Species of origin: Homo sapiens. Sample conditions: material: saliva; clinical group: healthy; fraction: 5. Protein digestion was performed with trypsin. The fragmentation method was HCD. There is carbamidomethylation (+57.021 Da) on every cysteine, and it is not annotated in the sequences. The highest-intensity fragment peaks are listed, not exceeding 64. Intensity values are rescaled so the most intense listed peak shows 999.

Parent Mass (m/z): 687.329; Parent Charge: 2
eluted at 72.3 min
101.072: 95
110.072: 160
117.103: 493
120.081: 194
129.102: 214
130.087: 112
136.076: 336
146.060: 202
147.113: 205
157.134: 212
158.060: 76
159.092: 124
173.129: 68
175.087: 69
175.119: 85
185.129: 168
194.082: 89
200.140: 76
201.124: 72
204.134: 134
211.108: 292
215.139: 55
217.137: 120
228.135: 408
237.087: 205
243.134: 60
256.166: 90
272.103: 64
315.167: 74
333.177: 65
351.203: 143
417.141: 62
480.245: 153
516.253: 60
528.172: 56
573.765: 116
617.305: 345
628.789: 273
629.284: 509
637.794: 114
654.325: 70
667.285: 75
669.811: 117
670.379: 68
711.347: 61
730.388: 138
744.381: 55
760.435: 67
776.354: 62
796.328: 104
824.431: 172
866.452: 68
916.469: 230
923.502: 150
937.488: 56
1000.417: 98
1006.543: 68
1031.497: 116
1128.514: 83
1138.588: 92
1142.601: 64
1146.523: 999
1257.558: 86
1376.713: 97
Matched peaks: 101.072 imm. Q, 110.072 imm. H, 120.081 imm. F, 129.102 y1-H2O, 130.087 y1-NH3, 147.113 y1, 159.092 imm. W, 200.140 a2, 211.108 b2-NH3, 228.135 b2, 315.167 a3, 351.203 y3, 417.141 internal N(deam)DW, 480.245 y4, 516.253 y8 2+, 573.765 y9 2+, 617.305 y5, 628.789 y10-H2O 2+, 629.284 y10-NH3 2+, 637.794 y10 2+, 730.388 y6, 916.469 y7, 1031.497 y8, 1128.514 y9-H2O, 1146.523 y9, 1257.558 y10-NH3
Best match: VQN(deam)DWLHEGFK
Conf.: 99%
Calculated mass: 1372.6412 Da; Matched intensity: 56%; Measured neutral mass: 1372.643 Da